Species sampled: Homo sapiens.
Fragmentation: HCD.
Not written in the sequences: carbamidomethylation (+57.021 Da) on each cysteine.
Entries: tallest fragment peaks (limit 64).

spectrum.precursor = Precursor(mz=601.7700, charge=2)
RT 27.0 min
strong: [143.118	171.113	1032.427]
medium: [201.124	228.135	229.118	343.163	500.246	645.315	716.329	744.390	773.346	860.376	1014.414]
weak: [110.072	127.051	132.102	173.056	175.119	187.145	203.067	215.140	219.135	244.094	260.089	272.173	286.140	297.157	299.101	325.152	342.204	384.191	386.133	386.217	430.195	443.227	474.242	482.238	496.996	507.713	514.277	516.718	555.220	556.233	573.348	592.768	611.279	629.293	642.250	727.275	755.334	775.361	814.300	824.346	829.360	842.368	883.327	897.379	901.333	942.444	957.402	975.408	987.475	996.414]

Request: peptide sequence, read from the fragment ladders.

A precursor at m/z 601.7700 with charge 2+ means a neutral mass of 1201.525 Da.

y ladder (C-terminus first), start = water + proton (19.018):
y1 132.102: +113.084 = L/I
y2 219.135: +87.033 = S
y4 443.227: +224.092 = a gap that may be H + S (this step gives no order)
y5 500.246: +57.019 = G
y6 629.293: +129.047 = E
y7 716.329: +87.036 = S
y8 773.346: +57.017 = G
y9 860.376: +87.030 = S
y10 975.408: +115.032 = D
y11 1032.427: +57.019 = G
How far from the last y ion to MH+? 170.11 = a gap that may be A + V, or G + L/I (this step gives no order)

The b ladder begins at 1.007 (a proton) and is read from the N-terminus:
b2 171.113: +170.106 = a gap that may be A + V, or G + L/I (this step gives no order)
b3 228.135: +57.022 = G
b4 343.163: +115.028 = D
b5 430.195: +87.032 = S
b? 897.379: +467.184 = an unresolved gap
Remaining mass between the last b ion and MH+ - H2O: 287.14 = a gap that may be M + R, or T + W (this step gives no order)

Across the two ladders, b 897.379 to the complement of y 443.227: 137.07 = H
Across the two ladders, b 897.379 to the complement of y 219.135: 87.03 = S

So far the sequence reads [170.106 Da]GDSGSEGHSSL, with masses in place of the unread parts. Each L may be isoleucine.

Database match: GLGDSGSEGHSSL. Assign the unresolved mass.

Gap 170.106 -> GL (170.106)
Whole peptide: calculated 1201.521 Da, measured 1201.525.

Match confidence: 0.99
Ion assignments:
  110.072 imm. H
  132.102 y1
  143.118 a2
  171.113 b2
  173.056 GD internal
  201.124 y2-H2O
  203.067 DS internal
  219.135 y2
  228.135 b3
  260.089 GDS internal
  286.140 LGD internal
  325.152 b4-H2O
  343.163 b4
  430.195 b5
  443.227 y4
  482.238 y5-H2O
  500.246 y5
  507.713 y11-H2O++
  516.718 y11++
  556.233 b7-H2O
  592.768 precursor-H2O++
  611.279 y6-H2O
  629.293 y6
  716.329 y7
  755.334 y8-H2O
  773.346 y8
  842.368 y9-H2O
  860.376 y9
  897.379 b10
  957.402 y10-H2O
  975.408 y10
  1014.414 y11-H2O
  1032.427 y11